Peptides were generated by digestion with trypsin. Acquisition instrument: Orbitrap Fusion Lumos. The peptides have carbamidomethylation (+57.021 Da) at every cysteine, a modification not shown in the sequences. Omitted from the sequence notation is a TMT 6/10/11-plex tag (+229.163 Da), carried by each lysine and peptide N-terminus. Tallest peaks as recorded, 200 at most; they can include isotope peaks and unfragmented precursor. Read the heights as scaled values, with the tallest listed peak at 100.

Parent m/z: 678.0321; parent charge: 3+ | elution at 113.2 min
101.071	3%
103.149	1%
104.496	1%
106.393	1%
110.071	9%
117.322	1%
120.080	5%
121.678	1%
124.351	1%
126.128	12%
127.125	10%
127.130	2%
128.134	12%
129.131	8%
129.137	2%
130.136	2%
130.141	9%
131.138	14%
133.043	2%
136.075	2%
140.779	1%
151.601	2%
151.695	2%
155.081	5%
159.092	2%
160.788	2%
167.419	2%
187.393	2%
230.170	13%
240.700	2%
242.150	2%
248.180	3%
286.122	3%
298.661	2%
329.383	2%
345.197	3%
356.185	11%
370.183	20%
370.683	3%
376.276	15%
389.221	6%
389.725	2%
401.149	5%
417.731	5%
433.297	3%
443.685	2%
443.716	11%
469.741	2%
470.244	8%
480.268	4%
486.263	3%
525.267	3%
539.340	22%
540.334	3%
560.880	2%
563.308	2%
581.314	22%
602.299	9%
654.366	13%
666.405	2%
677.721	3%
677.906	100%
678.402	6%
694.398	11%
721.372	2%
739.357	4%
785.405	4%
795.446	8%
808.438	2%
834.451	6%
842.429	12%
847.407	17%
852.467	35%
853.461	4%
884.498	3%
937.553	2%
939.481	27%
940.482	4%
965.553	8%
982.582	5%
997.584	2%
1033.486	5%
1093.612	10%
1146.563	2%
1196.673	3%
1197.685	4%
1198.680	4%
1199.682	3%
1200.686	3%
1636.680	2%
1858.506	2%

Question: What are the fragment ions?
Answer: 852.467: b6; 939.481: y6; 539.340: y2; 581.314: b3; 376.276: y1; 131.138: tag reporter; 230.170: tag ion; 654.366: y3; 128.134: tag reporter; 842.429: y5; 126.128: tag reporter; 694.398: b4; 127.125: tag reporter; 1093.612: b8; 130.141: tag reporter; 965.553: b7; 795.446: b5; 470.244: y6^2; 129.131: tag reporter; 834.451: b6-H2O; 155.081: int(PG); 401.149: int(PGMD); 785.405: y4; 940.482: y6 13C; 480.268: b2; 101.071: imm Q; 525.267: y7-H2O^2; 286.122: int(PGM); 666.405: a4; 136.075: imm Y; 937.553: a7; 563.308: b3-H2O; 242.150: int(LQ); 130.136: tag reporter; 129.137: tag reporter; 127.130: tag reporter

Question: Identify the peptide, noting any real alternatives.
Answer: SYTITGLQPGMDYK
Chance of being right: 99%
Likely co-fragmented peptide: DEAGHFLWPGFGENAR (3+), giving 602.299: b4; 739.357: b5; 847.407: y8; 1033.486: y9; 1146.563: y10